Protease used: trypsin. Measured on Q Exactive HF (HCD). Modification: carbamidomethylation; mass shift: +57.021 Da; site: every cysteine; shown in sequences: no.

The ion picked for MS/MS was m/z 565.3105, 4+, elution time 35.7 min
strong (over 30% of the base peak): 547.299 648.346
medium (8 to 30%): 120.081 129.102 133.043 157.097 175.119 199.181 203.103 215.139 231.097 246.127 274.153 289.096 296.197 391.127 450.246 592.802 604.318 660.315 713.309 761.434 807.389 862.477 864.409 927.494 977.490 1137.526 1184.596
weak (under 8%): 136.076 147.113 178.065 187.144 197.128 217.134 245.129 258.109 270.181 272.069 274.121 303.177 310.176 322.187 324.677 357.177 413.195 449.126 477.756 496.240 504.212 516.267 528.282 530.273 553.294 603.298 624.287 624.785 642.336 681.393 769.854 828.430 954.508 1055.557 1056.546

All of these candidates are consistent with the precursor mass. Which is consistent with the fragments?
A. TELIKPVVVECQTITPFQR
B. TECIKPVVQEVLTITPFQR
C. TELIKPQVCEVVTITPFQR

Choice B (TECIKPVVQEVLTITPFQR). Count of matched b and y ions: 10 for A, 19 for B and 10 for C.

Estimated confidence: confident
Peak identities: {"immonium F": 120.08, "immonium C(cam)": 133.04, "y1": 175.12, "LT-CO internal": 187.14, "PV internal": 197.13, "a2": 203.10, "LT internal": 215.14, "PF-CO internal": 217.13, "b2": 231.10, "PF internal": 245.13, "CI-CO internal": 246.13, "QE internal": 258.11, "CI internal": 274.12, "y4^2": 274.15, "PVV internal": 296.20, "y2": 303.18, "y5^2": 324.68, "VQE internal": 357.18, "b3": 391.13, "y3": 450.25, "b4": 504.21, "b9^2": 528.28, "y4-NH3": 530.27, "y4": 547.30, "PVVQE internal": 553.29, "b10^2": 592.80, "b11^2": 642.34, "y5": 648.35, "y6": 761.43, "b7": 828.43, "y7": 862.48, "b8": 927.49, "b9": 1055.56, "b10": 1184.60}